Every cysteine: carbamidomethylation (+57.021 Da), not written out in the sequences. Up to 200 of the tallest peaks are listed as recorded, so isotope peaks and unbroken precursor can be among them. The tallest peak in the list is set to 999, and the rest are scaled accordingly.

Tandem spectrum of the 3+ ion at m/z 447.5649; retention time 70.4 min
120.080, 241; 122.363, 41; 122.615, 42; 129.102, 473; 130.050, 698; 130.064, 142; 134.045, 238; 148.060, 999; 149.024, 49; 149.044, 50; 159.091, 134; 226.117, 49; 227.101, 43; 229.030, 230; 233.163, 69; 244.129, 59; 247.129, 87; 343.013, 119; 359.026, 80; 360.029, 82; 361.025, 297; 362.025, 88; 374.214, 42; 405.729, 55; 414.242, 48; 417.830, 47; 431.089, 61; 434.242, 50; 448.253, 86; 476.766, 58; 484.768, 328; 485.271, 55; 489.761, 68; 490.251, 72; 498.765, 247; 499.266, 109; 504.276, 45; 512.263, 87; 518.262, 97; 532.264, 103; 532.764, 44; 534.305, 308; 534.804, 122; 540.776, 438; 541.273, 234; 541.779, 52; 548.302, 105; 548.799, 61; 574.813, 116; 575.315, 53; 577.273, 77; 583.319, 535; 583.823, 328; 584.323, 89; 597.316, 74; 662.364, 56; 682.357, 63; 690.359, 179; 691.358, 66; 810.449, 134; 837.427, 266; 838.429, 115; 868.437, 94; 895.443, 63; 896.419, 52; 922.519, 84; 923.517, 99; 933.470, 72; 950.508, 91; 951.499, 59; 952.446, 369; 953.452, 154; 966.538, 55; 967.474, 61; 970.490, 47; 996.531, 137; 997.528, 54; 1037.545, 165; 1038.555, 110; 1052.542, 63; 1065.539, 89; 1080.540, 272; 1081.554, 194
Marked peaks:
* 148.060 = y1+
* 130.050 = y1-H2O+
* 540.776 = b9++
* 1080.540 = b9+
* 120.080 = Imm-F
* 541.273 = b9++ isotope
* 532.264 = b9-NH3++
* 950.508 = y8+
* 512.263 = b8++
* 597.316 = b10++
* 933.470 = y8-NH3+
* 1052.542 = a9+
* 244.129 = b2+
* 541.779 = b9++ 2nd isotope
* 226.117 = b2-H2O+
* 504.276 = b4+
* 532.764 = b9-NH3++ isotope
* 227.101 = b2-NH3+
* 374.214 = b6++
Proposed peptide: KDFISRFEGLE
Confidence: 99%
Chemical formula: C61H93N15O19
Error: -3.2 ppm
Matched intensity: 31%
Bonds covered: 7 of 10
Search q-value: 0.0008

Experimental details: The sample is from Homo sapiens. Proteins were cut into peptides with Lys-N. Fragmentation was carried out by HCD, with Orbitrap Eclipse as the instrument.